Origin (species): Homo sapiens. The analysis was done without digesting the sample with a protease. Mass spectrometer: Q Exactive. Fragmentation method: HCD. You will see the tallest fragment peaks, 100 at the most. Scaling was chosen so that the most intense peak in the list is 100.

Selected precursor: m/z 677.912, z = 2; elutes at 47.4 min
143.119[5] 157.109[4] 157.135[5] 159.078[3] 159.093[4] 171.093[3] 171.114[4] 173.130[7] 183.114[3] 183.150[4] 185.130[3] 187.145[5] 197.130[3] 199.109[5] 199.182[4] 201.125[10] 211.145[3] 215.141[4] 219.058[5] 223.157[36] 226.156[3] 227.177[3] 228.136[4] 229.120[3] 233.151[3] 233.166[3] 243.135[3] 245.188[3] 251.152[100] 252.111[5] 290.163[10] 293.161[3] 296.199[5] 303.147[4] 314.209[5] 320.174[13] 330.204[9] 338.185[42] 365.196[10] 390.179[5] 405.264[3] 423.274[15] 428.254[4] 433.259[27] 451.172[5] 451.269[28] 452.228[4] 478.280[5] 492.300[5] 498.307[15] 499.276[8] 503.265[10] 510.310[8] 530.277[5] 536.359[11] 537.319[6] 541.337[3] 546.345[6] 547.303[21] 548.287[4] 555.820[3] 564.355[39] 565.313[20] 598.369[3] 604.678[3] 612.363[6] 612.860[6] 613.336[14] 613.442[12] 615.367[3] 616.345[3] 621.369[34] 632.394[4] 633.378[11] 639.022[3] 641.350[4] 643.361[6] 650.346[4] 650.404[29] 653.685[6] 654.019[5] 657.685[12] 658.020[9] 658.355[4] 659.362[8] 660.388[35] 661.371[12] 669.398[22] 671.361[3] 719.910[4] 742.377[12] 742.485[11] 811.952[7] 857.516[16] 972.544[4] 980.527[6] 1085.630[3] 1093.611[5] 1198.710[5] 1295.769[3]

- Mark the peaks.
  669.398 (p-NH3++) | 547.303 (b9-NH3++) | 857.516 (y7) | 498.307 (b4) | 613.336 (b5) | 613.442 (y5) | 742.377 (b6) | 742.485 (y6) | 499.276 (b8++) | 980.527 (b8-NH3) | 612.860 (b10++ isotope) | 612.363 (b10++) | 1198.710 (y10) | 1093.611 (b9-NH3) | 972.544 (y8) | 227.177 (y2-H2O) | 245.188 (y2) | 555.820 (b9++) | 1085.630 (y9)

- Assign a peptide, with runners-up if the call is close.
  1) RLIDDEVRILI [very high]

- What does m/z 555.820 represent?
  m/z 555.820: b9++, the first 9 residues (RLIDDEVRI), charge 2+.